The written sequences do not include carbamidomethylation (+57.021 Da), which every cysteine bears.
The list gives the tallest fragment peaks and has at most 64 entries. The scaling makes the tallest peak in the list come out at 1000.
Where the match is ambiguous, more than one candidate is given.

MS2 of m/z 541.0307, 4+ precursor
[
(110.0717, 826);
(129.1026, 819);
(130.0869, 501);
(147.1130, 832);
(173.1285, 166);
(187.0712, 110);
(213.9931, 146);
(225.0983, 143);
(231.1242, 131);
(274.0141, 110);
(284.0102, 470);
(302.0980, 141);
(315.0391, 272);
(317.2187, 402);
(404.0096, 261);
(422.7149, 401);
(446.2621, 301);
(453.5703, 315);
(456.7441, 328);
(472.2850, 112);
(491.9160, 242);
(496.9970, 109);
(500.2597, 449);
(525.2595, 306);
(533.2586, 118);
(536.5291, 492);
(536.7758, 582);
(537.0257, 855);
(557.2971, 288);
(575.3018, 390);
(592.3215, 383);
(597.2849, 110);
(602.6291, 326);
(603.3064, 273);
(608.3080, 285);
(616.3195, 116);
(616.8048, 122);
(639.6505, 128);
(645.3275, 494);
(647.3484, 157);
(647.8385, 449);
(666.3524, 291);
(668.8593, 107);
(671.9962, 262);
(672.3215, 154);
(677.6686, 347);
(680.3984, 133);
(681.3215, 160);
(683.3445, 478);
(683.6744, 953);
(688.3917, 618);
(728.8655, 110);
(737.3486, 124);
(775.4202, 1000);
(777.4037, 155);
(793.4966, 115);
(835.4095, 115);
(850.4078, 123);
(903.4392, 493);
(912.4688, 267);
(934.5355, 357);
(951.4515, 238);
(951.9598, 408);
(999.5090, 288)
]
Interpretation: INKHN(+0.98)NQQALSHSIEEGLK
Certainty: tentative, 55%
Alternative assignments: IN(+0.98)KHNNQQALSHSIEEGLK [speculative, 30%]; INKHNN(+0.98)QQALSHSIEEGLK [speculative, 5%]
Observed mass: 2160.094 Da
Fragment ions, assuming the first:
775.4202  y(7)
683.6744  y(18)^3 isotope
537.0257  precursor-NH3^4 isotope
147.1130  y(1)
110.0717  H immonium
129.1026  y(1)-H2O
688.3917  y(6)
536.7758  precursor-NH3^4
130.0869  y(1)-NH3
645.3275  y(17)^3
903.4392  y(16)^2
536.5291  precursor-H2O^4
683.3445  y(18)^3
500.2597  y(9)^2
647.8385  y(12)-NH3^2
951.9598  b(17)^2 isotope
317.2187  y(3)
575.3018  y(5)
592.3215  y(11)^2
456.7441  y(8)^2
602.6291  y(16)^3
525.2595  b(9)^2
446.2621  y(4)
557.2971  y(5)-H2O
999.5090  y(9)
608.3080  b(5)
912.4688  y(8)
491.9160  b(13)^3
951.4515  b(17)^2
647.3484  y(12)-H2O^2
777.4037  y(14)^2
225.0983  internal-SH
850.4078  b(7)
616.8048  b(11)-NH3^2
616.3195  b(11)-H2O^2
187.0712  internal-EG

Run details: Biological source: Homo sapiens. The enzyme used for digestion was trypsin. Fragmentation = HCD.